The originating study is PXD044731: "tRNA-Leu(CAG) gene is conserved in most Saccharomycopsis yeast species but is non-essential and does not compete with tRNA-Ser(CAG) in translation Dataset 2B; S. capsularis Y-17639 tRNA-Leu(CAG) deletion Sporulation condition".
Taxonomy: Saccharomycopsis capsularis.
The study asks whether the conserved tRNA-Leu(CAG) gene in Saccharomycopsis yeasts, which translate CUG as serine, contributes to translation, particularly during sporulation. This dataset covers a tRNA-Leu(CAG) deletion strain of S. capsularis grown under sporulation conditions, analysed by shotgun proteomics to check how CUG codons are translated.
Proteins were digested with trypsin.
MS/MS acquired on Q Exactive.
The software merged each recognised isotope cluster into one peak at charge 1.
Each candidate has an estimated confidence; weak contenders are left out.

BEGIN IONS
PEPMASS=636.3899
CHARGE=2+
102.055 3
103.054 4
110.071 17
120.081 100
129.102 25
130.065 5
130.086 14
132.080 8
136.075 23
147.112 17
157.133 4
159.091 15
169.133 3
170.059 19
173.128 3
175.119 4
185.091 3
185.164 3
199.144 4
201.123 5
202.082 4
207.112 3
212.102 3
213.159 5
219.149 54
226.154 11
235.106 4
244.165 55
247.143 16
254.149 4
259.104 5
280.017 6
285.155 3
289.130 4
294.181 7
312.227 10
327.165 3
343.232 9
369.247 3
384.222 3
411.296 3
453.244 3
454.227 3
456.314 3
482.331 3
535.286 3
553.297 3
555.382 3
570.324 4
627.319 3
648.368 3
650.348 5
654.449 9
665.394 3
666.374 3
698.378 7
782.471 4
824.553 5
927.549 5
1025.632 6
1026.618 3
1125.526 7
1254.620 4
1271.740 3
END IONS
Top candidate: VFSNGIVVLVPK
Probability: 0.99
Modified residues: none
Calculated monoisotopic mass: 1270.7649 Da
Precursor mass error: +0.3 ppm
Explained intensity: 64%
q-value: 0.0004
From protein: Ribosomal RNA-processing protein 44 (DASC09_004030, A0AAV5QE23)
Residues: 906-917
Measured neutral mass: 1270.765 Da
Residues the ladder does not order: V1-F2, S3-N4, G5-I6
Fragment annotation:
* 147.112 = y(1)
* 244.165 = y(2)
* 343.232 = y(3)
* 456.314 = y(4)
* 555.382 = y(5)
* 654.449 = y(6)
* 824.553 = y(8)
* 1025.632 = y(10)
* 247.143 = b(2)
* 129.102 = y(1)-H2O
* 130.086 = y(1)-NH3
* 226.154 = y(2)-H2O
* 219.149 = a(2)
* 185.164 = IV-CO internal
* 199.144 = VV internal
* 202.082 = SN internal
* 207.112 = FS-CO internal
* 213.159 = IV internal
* 235.106 = FS internal
* 259.104 = SNG internal
* 285.155 = NGI internal
* 312.227 = IVV internal
* 369.247 = GIVV internal
* 384.222 = NGIV internal
* 411.296 = VVLV internal
* 120.081 = F immonium